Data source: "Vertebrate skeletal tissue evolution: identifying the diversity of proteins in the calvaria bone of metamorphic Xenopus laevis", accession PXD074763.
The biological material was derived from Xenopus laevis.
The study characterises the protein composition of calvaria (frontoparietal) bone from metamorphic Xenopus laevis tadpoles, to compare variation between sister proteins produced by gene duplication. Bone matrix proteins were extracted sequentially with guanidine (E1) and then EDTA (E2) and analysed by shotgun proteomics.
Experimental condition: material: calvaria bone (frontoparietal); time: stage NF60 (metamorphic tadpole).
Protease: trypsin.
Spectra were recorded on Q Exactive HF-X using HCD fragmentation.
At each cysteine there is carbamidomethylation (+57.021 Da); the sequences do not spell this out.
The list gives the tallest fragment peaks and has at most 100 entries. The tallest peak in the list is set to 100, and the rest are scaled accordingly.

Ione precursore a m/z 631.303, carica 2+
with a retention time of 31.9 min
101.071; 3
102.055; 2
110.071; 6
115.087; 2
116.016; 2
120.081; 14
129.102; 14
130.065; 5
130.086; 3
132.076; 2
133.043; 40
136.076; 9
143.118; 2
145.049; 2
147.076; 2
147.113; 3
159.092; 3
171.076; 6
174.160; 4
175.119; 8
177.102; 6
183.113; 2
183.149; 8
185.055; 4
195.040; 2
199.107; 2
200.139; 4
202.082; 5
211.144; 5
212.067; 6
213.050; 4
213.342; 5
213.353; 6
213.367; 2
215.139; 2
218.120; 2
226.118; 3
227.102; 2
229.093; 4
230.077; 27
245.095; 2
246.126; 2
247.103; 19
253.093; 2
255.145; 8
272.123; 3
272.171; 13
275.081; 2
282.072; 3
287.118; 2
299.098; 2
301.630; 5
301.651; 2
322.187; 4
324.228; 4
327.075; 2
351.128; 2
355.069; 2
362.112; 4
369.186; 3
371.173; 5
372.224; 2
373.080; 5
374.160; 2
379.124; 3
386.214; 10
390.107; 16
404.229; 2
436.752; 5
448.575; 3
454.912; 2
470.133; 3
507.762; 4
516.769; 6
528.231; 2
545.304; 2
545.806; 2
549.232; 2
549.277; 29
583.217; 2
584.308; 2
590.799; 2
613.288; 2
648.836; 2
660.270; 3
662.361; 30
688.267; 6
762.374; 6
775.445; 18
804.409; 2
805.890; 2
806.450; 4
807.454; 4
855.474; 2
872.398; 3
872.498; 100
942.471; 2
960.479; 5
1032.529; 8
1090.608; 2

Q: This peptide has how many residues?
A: It has 10 residues.

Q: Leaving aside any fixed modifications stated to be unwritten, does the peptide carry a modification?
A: No, none.

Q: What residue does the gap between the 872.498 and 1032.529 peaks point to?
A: The interval measures 160.031 and matches cysteine (C) with carbamidomethylation, residue mass 160.031.

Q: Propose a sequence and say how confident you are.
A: DNCPLLYNPR
Confidence in the match: 99%
Other contenders: -

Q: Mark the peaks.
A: 175.119 = y1, 272.171 = y2, 386.214 = y3, 549.277 = y4, 662.361 = y5, 775.445 = y6, 872.498 = y7, 436.752 = y7(2+), 1032.529 = y8, 516.769 = y8(2+), 230.077 = b2, 390.107 = b3, 255.145 = y2-NH3, 369.186 = y3-NH3, 855.474 = y7-NH3, 212.067 = b2-H2O, 213.050 = b2-NH3, 373.080 = b3-NH3, 470.133 = b4-NH3, 583.217 = b5-NH3, 202.082 = a2, 362.112 = a3, 183.149 = internal PL-CO, 211.144 = internal PL, 275.081 = internal NC, 324.228 = internal PLL, 371.173 = internal CPL, 133.043 = imm C(cam), 136.076 = imm Y

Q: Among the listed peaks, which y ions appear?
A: y1, y2, y3, y4, y5, y6, y7 and y8.

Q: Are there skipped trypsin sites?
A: None present.

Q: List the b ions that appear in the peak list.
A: b2 and b3.

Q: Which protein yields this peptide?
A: Thrombospondin-2 (thbs2.L, A0A8J0VAH4), residues 757 to 766; it is shared, with other genes numbering 2.